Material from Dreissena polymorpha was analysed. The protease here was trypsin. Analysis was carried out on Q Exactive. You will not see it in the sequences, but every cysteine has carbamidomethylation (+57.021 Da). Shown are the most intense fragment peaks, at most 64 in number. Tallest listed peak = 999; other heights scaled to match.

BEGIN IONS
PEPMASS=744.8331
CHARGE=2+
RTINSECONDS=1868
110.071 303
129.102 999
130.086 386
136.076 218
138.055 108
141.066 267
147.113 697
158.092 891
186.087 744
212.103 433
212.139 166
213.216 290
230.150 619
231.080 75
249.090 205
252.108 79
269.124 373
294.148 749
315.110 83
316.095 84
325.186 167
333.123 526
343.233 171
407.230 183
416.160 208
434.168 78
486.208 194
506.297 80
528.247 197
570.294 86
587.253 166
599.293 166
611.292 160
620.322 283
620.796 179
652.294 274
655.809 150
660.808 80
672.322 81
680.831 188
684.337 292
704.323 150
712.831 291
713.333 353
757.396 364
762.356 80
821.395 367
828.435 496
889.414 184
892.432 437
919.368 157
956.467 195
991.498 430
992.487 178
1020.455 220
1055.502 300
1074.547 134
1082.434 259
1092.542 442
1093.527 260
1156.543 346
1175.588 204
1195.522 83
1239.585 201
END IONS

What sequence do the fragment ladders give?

The neutral mass of the precursor (m/z 744.8331, 2+) is 1487.652 Da.

With water plus a proton (19.018) as the starting point, the y ladder from the C-terminus reads:
y1 147.113: +128.095 = K
y2 294.148: +147.035 = M(+15.99)
y3 407.230: +113.082 = L/I
y4 570.294: +163.064 = Y
y5 684.337: +114.043 = N
y6 821.395: +137.058 = H
y7 892.432: +71.037 = A
y8 1055.502: +163.070 = Y
y9 1156.543: +101.041 = T
Subtracting the last y ion from MH+: 332.12 = a gap that this step does not resolve

b ladder, starting at 1.007 for a proton, read from the N-terminus:
b2 186.087: +185.080 = a gap, perhaps A + N, or G + Q
b3 333.123: +147.036 = M(+15.99)
b4 434.168: +101.045 = T
b(n) 919.368: +485.200 = a gap that this step does not resolve
b(n) 1082.434: +163.066 = Y
b(n) 1195.522: +113.088 = L/I
From the last b ion to the whole peptide (MH+, less water): 275.13 = a gap, perhaps F + Q, or K + M(+15.99)

Reading, N- to C-terminus: <185.080>M[Oxidation]TYAHNYLM[Oxidation]K (unresolved stretches are given as masses). Mass does not tell L from I, so L stands for either.

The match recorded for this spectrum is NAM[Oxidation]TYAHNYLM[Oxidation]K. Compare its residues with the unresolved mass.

185.080 Da is NA, whose residues add up to 185.080.
The whole peptide comes to 1487.654 Da, against 1487.652 measured.

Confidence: confident, 99%
Marked peaks:
147.113 y1
294.148 y2
407.230 y3
570.294 y4
684.337 y5
821.395 y6
892.432 y7
1055.502 y8
528.247 y8 2+
1156.543 y9
652.294 y10 2+
186.087 b2
333.123 b3
434.168 b4
919.368 b8
1082.434 b9
1195.522 b10
129.102 y1-H2O
130.086 y1-NH3
230.150 y2-CH4SO
343.233 y3-CH4SO
506.297 y4-CH4SO
757.396 y6-CH4SO
828.435 y7-CH4SO
991.498 y8-CH4SO
1092.542 y9-CH4SO
1239.585 y10-CH4SO
269.124 b3-CH4SO
315.110 b3-H2O
316.095 b3-NH3
416.160 b4-H2O
158.092 a2
712.831 precursor-CH4SO 2+
231.080 internal M[Oxidation]T-H2O
249.090 internal M[Oxidation]T
252.108 internal HN
486.208 internal YAHN
110.071 imm H
136.076 imm Y
713.333 precursor-CH4SO 2+ 13C